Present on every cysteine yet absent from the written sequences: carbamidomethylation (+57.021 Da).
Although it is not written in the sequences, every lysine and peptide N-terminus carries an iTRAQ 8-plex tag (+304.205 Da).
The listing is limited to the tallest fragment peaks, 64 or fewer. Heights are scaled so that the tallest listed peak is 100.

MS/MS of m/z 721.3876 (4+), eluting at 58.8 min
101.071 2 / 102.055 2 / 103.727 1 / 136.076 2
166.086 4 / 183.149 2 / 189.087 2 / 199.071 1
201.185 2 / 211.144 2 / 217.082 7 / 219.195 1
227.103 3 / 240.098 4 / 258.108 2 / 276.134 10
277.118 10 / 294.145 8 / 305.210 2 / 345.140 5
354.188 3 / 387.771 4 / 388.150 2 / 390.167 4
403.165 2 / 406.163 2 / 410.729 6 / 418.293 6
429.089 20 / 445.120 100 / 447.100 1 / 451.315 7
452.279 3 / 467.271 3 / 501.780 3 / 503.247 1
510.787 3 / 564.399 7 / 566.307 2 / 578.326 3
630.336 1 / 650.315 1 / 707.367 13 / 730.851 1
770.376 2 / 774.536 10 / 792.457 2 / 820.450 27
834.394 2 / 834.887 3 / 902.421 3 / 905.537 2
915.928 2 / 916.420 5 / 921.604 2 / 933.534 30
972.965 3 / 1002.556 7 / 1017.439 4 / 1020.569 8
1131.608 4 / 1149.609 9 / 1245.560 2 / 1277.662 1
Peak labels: 451.32 = y(1); 564.40 = y(2); 774.54 = y(4); 387.77 = y(4)²⁺; 921.60 = y(5); 933.53 = y(13)²⁺; 452.28 = b(1); 902.42 = b(5); 1017.44 = b(6); 1245.56 = b(8); 102.06 = immonium E; 136.08 = immonium Y; 305.21 = cleaved tag
Putative peptide: FGYDDDLDLTPEYLFPLLK
P(correct): 90%
Modified residues: only the fixed ones | Precursor mass error: -1.3 ppm | Share of listed intensity explained: 19% | Cleavages seen: 8 of 18 | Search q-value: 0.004 | Order not fixed by the main ion series: G2-D5, L7-D8, L9-L14, P16-L17

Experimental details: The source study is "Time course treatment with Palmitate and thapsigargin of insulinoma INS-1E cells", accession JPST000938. Sample source (organism): Rattus rattus. Experimental condition: material: INS-1E insulinoma cells; strain: INS-1E. The enzyme used for digestion was trypsin. Run on LTQ Orbitrap Velos, fragmented with HCD.